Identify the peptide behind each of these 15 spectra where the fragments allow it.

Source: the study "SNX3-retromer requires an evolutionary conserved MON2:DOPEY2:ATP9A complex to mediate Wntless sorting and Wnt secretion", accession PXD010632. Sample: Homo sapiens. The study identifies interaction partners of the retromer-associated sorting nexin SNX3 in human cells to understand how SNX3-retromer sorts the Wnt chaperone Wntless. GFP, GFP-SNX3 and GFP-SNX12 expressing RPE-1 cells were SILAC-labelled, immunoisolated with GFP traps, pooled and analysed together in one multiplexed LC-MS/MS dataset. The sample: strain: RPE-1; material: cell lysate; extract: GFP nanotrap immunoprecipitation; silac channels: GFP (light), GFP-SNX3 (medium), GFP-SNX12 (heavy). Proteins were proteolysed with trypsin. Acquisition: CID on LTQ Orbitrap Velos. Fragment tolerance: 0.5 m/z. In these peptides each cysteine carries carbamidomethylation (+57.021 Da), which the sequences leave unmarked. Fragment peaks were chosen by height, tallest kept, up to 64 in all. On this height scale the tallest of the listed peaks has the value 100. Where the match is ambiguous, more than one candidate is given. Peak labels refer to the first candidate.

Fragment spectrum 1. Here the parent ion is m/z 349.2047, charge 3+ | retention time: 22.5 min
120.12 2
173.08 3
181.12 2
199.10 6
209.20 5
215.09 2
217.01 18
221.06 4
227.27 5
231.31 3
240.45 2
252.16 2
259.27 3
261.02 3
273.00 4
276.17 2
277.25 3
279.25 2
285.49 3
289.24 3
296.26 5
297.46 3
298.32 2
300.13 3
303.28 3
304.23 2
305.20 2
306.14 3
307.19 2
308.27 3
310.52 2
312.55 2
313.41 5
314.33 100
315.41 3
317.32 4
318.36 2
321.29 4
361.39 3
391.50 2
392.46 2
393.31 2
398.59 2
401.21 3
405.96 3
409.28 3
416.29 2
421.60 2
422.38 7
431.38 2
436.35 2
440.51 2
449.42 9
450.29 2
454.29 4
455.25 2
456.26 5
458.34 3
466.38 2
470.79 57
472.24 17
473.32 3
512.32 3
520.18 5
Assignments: none
Best match: no confident match

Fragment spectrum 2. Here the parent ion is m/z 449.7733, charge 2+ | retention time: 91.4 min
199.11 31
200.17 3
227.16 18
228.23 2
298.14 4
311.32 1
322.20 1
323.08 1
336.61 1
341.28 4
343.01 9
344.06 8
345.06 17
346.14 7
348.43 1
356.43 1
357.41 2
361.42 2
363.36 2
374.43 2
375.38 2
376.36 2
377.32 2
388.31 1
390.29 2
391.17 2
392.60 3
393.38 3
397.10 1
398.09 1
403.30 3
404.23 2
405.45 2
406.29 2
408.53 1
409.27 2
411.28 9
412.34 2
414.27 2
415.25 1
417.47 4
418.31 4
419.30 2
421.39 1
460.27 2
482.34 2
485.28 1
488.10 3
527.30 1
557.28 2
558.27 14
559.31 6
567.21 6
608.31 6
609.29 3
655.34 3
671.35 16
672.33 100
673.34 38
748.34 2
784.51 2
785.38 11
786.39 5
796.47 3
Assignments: 298.14 = y2+; 411.28 = y3+; 558.27 = y4+; 672.33 = y5+; 785.38 = y6+; 227.16 = b2+; 341.28 = b3+; 748.34 = b6+; 655.34 = y5-NH3+; 199.11 = a2+; 412.34 = y3+ isotope; 559.31 = y4+ isotope; 673.34 = y5+ isotope; 786.39 = y6+ isotope
Best match: LLNFLM[Oxidation]K[Label:2H(4)] [0.99]
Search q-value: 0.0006; Order not fixed by the main ion series: none

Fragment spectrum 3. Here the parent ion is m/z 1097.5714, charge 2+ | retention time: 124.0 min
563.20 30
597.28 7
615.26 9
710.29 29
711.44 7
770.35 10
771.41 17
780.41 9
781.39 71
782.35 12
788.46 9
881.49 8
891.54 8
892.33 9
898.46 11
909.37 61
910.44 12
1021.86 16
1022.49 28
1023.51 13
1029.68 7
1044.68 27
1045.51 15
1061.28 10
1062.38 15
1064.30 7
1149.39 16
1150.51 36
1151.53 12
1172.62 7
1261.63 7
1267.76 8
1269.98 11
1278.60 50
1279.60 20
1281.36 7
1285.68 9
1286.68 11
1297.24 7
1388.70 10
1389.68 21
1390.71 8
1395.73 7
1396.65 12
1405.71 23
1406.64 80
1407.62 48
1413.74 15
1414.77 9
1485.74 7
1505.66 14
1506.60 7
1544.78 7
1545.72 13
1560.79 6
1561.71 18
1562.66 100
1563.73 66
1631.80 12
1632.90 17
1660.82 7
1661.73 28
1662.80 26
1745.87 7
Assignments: 563.20 = y4+; 710.29 = y5+; 781.39 = y6+; 909.37 = y7+; 1022.49 = y8+; 1150.51 = y9+; 1278.60 = y10+; 1406.64 = y11+; 1505.66 = y12+; 1562.66 = y13+; 1661.73 = y14+; 788.46 = b8+; 1172.62 = b11+; 1285.68 = b12+; 1413.74 = b13+; 1631.80 = b15+; 1745.87 = b16+; 892.33 = y7-NH3+; 1261.63 = y10-NH3+; 1388.70 = y11-H2O+; 1389.68 = y11-NH3+; 1544.78 = y13-H2O+; 1545.72 = y13-NH3+; 615.26 = b6-NH3+; 770.35 = b8-H2O+; 771.41 = b8-NH3+; 898.46 = b9-H2O+; 1395.73 = b13-H2O+; 1396.65 = b13-NH3+; 711.44 = y5+ isotope; 782.35 = y6+ isotope; 910.44 = y7+ isotope; 1023.51 = y8+ isotope; 1151.53 = y9+ isotope; 1279.60 = y10+ isotope; 1390.71 = y11-NH3+ isotope; 1407.62 = y11+ isotope; 1414.77 = b13+ isotope; 1506.60 = y12+ isotope; 1563.73 = y13+ isotope; 1662.80 = y14+ isotope
Best match: FANSLVGVQQQLQAFNTYR[Label:13C(6)15N(4)] [0.99]
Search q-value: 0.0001; Order not fixed by the main ion series: F1-L5, T17-R19

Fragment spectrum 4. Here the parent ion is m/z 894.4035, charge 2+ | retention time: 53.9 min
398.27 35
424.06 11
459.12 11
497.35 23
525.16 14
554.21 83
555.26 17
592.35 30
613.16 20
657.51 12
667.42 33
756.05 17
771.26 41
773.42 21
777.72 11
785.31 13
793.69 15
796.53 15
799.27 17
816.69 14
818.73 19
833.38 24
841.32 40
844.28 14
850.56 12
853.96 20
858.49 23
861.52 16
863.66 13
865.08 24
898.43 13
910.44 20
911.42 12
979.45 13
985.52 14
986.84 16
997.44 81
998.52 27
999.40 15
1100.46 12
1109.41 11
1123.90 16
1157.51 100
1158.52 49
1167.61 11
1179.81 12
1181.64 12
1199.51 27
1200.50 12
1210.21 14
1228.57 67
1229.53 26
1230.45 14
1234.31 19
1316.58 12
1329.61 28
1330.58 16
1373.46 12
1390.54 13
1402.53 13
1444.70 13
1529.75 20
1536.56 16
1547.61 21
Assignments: 398.27 = y4+; 497.35 = y5+; 554.21 = y6+; 667.42 = y7+; 796.53 = y8+; 910.44 = y9+; 997.44 = y10+; 1157.51 = y11+; 1228.57 = y12+; 1329.61 = y13+; 1444.70 = y14+; 459.12 = b5+; 1234.31 = b12+; 1390.54 = b14+; 979.45 = y10-H2O+; 613.16 = b7-H2O+; 1373.46 = b14-NH3+; 555.26 = y6+ isotope; 911.42 = y9+ isotope; 998.52 = y10+ isotope; 1158.52 = y11+ isotope; 1229.53 = y12+ isotope; 1330.58 = y13+ isotope
Best match: GDNGDTACSNEIGVGVSK[Label:13C(6)15N(2)] [0.99]
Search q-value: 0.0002; Order not fixed by the main ion series: G1-G4, G15-K18

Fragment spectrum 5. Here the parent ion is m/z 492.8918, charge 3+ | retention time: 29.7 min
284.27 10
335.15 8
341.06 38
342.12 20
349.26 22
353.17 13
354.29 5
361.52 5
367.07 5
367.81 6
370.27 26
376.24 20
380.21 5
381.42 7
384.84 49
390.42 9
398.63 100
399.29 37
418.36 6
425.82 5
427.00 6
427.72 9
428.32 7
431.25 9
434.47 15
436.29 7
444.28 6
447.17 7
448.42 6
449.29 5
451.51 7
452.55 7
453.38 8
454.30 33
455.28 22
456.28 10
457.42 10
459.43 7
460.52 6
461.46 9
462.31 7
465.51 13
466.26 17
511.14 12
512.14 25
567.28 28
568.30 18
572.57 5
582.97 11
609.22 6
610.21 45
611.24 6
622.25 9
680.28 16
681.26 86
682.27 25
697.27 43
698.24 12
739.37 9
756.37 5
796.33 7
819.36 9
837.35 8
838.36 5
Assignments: 341.06 = y3+; 399.29 = y7++; 390.42 = b6++ or y7-H2O++; 680.28 = b5+ or y6-H2O+
Best match: WTCMTVDLEADK[Label:13C(6)15N(2)] [0.55]

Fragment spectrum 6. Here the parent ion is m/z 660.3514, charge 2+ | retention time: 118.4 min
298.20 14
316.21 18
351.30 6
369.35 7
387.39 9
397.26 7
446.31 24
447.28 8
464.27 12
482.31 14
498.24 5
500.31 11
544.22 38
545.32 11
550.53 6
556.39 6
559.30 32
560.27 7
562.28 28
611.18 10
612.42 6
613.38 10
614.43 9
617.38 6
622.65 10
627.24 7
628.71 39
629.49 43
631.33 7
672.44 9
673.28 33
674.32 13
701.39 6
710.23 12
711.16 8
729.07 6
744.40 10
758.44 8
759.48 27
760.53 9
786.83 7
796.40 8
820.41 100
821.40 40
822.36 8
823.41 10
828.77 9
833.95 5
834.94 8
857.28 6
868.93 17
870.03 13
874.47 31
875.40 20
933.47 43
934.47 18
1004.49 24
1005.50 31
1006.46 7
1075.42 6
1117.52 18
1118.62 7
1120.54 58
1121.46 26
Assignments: 397.26 = y3+; 544.22 = y4+; 673.28 = y5+; 820.41 = y6+; 933.47 = y7+; 1004.49 = y8+; 1117.52 = y9+; 559.30 = y9++; 316.21 = b3+; 500.31 = b5+; 298.20 = b3-H2O+; 482.31 = b5-H2O+; 758.44 = b7-H2O+; 545.32 = y4+ isotope; 674.32 = y5+ isotope; 821.40 = y6+ isotope; 934.47 = y7+ isotope; 1118.62 = y9+ isotope
Best match: TTLALFEFTDR[Label:13C(6)] [0.99]
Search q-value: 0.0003; Order not fixed by the main ion series: T9-R11

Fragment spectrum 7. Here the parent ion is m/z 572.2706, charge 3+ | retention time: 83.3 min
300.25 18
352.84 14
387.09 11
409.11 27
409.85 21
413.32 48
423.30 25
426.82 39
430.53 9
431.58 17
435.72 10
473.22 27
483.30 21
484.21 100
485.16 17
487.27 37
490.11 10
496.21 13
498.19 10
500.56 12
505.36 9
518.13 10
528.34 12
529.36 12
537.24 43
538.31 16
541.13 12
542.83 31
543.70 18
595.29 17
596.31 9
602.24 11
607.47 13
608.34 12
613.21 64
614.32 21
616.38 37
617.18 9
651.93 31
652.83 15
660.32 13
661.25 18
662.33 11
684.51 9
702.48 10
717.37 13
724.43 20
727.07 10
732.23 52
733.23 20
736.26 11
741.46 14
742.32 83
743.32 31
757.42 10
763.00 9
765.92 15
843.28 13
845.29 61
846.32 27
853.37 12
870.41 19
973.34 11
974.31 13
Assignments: 845.29 = y7+; 974.31 = y8+; 413.32 = b4+; 484.21 = b5+; 741.46 = b8+; 870.41 = b9+; 435.72 = b9++; 660.32 = b13++; 426.82 = b9-H2O++; 485.16 = b5+ isotope; 846.32 = y7+ isotope
Best match: VLAEAGLSETNFSEM[Oxidation]T [0.35]

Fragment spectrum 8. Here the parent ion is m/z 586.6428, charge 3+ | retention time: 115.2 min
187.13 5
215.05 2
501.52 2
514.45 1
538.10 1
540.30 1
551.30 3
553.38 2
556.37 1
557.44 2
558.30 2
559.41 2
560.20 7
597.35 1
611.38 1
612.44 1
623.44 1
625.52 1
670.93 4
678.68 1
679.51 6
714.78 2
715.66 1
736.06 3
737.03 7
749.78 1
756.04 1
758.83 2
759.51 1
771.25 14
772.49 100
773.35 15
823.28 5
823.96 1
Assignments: 558.30 = y8++; 679.51 = y10++; 737.03 = y11++; 772.49 = y12++; 187.13 = a2+
Best match: TIADLELHYQEFIR[Label:13C(6)15N(4)] [0.90]
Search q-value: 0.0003; Order not fixed by the main ion series: T1-I2, L5-E6, L7-R14

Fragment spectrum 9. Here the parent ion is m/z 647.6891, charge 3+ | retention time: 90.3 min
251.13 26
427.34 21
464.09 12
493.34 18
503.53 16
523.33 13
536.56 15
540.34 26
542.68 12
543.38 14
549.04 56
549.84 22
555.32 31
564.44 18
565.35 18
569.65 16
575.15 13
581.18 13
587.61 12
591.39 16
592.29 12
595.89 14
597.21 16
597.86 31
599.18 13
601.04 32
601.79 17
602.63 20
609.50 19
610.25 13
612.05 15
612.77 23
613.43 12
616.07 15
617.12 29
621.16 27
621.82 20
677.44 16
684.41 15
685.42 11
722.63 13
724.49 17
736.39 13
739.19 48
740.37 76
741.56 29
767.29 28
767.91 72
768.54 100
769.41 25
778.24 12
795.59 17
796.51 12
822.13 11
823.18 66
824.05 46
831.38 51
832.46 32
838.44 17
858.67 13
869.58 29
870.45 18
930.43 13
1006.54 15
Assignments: 427.34 = y3+; 540.34 = y4+; 740.37 = y6+; 869.58 = y7+; 1006.54 = y8+; 739.19 = y12++; 767.91 = y13++; 555.32 = y14+++; 464.09 = b4+; 601.04 = b10++; 831.38 = b14++; 523.33 = y4-NH3+; 251.13 = a2+; 741.56 = y6+ isotope; 870.45 = y7+ isotope
Best match: DYQGPLK[Label:2H(4)]EHEVTIFVR[Label:13C(6)] [0.99]
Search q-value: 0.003; Order not fixed by the main ion series: D1-Y2, P5-E8, V11-T12, V15-R16

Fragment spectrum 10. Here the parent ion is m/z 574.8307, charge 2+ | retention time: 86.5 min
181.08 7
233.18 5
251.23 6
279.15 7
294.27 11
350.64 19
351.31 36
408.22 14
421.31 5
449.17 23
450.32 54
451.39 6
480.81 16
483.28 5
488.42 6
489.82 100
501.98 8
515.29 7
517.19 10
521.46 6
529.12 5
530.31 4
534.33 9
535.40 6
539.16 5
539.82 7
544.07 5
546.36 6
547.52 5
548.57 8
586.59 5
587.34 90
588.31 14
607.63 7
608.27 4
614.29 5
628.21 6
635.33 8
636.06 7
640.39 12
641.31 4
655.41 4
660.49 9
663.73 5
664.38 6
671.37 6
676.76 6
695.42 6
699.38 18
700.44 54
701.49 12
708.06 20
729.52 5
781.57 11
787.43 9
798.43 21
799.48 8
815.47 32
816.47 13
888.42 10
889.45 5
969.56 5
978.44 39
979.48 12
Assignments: 181.08 = y1+; 294.27 = y2+; 351.31 = y3+; 450.32 = y4+; 587.34 = y5+; 700.44 = y6+; 815.47 = y7+; 408.22 = y7++; 978.44 = y8+; 489.82 = y8++; 546.36 = y9++; 449.17 = b4+; 699.38 = b6+; 798.43 = b7+; 480.81 = y8-H2O++; 534.33 = a5+; 671.37 = a6+; 350.64 = y6++ or b6++; 451.39 = y4+ isotope; 588.31 = y5+ isotope; 701.49 = y6+ isotope; 799.48 = b7+ isotope; 816.47 = y7+ isotope; 979.48 = y8+ isotope
Best match: GIYDIHVGLR[Label:13C(6)] [0.99]
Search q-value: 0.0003; Order not fixed by the main ion series: none

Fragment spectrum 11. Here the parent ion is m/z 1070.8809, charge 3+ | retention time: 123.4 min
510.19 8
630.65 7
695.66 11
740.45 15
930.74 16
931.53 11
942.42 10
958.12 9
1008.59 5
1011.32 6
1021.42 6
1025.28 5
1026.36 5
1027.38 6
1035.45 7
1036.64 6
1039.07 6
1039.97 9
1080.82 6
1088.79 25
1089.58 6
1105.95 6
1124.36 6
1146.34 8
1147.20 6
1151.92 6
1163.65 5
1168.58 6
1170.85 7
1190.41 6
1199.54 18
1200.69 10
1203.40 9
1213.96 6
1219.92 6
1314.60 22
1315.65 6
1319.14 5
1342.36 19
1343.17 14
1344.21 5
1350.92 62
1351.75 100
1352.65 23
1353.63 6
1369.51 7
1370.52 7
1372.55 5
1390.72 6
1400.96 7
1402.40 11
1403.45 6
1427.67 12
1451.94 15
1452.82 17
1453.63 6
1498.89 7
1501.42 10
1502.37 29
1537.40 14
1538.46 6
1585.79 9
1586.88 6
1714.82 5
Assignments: 695.66 = y11++; 930.74 = y15++; 1088.79 = y18++; 1146.34 = y19++; 1537.40 = y27++; 510.19 = b5+; 1035.45 = b10+; 1342.36 = y23-H2O++; 1350.92 = y23++ or b13+; 1036.64 = b10+ isotope
Best match: HAVSDPSILDSLDLNEDER[Label:13C(6)15N(4)]EVLINNINR[Label:13C(6)15N(4)] [0.80]

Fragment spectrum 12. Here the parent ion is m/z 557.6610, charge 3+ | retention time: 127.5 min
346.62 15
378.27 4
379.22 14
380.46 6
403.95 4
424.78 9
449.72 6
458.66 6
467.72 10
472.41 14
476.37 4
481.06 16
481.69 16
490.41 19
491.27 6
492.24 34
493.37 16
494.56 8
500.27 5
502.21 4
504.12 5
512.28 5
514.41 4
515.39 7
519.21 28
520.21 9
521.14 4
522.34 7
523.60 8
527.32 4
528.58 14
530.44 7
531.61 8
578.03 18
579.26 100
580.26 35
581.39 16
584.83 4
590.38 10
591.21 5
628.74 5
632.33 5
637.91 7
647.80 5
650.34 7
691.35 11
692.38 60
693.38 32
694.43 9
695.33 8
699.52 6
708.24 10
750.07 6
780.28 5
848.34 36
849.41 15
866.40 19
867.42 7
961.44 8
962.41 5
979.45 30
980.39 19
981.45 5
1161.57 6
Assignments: 379.22 = y3+; 492.24 = y4+; 579.26 = y5+; 692.38 = y6+; 346.62 = y6++; 708.24 = y13++; 650.34 = b7+; 866.40 = b9+; 979.45 = b10+; 490.41 = b10++; 590.38 = b12++; 519.21 = b6-H2O+; 632.33 = b7-H2O+; 424.78 = b9-H2O++; 961.44 = b10-H2O+; 1161.57 = b12-H2O+; 637.91 = b13-H2O++; 520.21 = b6-H2O+ isotope; 580.26 = y5+ isotope; 693.38 = y6+ isotope; 867.42 = b9+ isotope; 962.41 = b10-H2O+ isotope; 980.39 = b10+ isotope
Best match: GPTPAILESLISINNK[Label:2H(4)] [0.90]
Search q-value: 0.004; Order not fixed by the main ion series: G1-T3, P4-L7, E8-S9, N14-K16

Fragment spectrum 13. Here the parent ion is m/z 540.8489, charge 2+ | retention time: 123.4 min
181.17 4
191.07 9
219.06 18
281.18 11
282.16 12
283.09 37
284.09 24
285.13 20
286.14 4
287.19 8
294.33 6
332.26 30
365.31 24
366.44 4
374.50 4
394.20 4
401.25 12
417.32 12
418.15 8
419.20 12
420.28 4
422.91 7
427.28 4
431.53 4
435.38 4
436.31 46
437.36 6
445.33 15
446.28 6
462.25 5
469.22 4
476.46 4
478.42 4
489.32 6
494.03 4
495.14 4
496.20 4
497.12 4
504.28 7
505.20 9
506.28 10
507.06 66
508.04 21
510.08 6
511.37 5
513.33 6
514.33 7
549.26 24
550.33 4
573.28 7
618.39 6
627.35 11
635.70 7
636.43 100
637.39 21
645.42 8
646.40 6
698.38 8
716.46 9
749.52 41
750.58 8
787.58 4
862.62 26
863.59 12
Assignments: 181.17 = y1+; 294.33 = y2+; 365.31 = y3+; 436.31 = y4+; 549.26 = y5+; 636.43 = y6+; 749.52 = y7+; 862.62 = y8+; 219.06 = b2+; 332.26 = b3+; 445.33 = b4+; 645.42 = b6+; 716.46 = b7+; 787.58 = b8+; 419.20 = y4-NH3+; 618.39 = y6-H2O+; 427.28 = b4-H2O+; 514.33 = b5-H2O+; 627.35 = b6-H2O+; 698.38 = b7-H2O+; 191.07 = a2+; 417.32 = a4+; 366.44 = y3+ isotope; 420.28 = y4-NH3+ isotope; 437.36 = y4+ isotope; 446.28 = b4+ isotope; 550.33 = y5+ isotope; 637.39 = y6+ isotope; 750.58 = y7+ isotope; 863.59 = y8+ isotope
Best match: AFLLSLAALR[Label:13C(6)] [0.99]
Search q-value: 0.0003; Order not fixed by the main ion series: A1-F2

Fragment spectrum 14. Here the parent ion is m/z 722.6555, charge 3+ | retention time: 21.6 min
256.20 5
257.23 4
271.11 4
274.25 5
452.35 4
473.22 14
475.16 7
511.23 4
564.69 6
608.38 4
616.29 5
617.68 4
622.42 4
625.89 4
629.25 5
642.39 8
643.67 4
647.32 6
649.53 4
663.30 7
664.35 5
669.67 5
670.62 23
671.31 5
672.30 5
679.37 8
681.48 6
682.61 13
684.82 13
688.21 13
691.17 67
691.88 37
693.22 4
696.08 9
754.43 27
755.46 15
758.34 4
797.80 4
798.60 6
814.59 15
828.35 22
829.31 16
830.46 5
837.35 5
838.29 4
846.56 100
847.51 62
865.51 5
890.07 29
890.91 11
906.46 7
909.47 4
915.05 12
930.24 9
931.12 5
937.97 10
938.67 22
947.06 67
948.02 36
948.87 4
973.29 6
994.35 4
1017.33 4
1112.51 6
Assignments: 828.35 = y7+; 511.23 = y9++; 754.43 = y13++; 846.56 = y15++; 890.07 = y16++; 947.06 = y17++; 274.25 = b2+; 475.16 = b4+; 937.97 = y17-H2O++
Best match: LCNSPSPQM[Oxidation]NGK[Label:13C(6)15N(2)]PCEGEAR[Label:13C(6)15N(4)] [0.99]
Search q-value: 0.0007; Order not fixed by the main ion series: L1-C2, P5-S6, P7-N10, G11-K12, P13-R19

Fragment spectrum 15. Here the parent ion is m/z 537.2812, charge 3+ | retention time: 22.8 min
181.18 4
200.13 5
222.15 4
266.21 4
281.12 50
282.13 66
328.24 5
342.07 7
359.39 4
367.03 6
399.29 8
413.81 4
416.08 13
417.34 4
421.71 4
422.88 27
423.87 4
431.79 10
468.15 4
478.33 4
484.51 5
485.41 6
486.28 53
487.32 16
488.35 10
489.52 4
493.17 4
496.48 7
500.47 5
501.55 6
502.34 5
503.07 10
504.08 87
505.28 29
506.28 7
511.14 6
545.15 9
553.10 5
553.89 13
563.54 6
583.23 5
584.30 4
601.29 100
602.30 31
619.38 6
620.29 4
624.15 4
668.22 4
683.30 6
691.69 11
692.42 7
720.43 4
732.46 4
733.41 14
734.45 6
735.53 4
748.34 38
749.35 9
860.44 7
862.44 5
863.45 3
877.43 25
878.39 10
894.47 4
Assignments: 181.18 = y1+; 328.24 = y2+; 399.29 = y3+; 486.28 = y4+; 601.29 = y5+; 733.41 = y6+; 862.44 = y7+; 431.79 = y7++; 691.69 = y11++; 619.38 = b5+; 877.43 = b7+; 748.34 = b6+ or y12++; 602.30 = y5+ isotope; 734.45 = y6+ isotope; 863.45 = y7+ isotope; 878.39 = b7+ isotope
Best match: NIR[Label:13C(6)]DNEEK[Label:2H(4)]DSAFR[Label:13C(6)] [0.99]
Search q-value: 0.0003; Order not fixed by the main ion series: N1-I2, R3-N5